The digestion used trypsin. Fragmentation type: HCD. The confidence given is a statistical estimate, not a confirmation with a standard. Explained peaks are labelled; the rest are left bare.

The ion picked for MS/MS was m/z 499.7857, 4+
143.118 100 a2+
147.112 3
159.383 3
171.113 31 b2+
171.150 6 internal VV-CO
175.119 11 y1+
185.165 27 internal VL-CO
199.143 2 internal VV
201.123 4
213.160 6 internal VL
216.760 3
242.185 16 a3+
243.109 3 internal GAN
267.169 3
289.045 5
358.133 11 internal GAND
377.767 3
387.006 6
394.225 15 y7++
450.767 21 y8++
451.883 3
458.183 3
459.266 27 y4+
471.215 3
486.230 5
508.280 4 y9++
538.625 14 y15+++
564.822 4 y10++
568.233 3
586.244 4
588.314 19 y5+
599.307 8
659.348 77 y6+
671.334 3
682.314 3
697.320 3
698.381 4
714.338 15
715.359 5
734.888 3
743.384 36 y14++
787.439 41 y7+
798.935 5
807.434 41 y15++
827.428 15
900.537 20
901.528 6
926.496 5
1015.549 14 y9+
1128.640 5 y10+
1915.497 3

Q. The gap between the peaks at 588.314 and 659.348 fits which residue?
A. Delta = 71.034; match: alanine (A) (residue mass 71.037).

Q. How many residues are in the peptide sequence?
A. 19 residues.

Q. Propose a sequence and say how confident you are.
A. AVVLKGANDLDIKAEGNIR [0.99]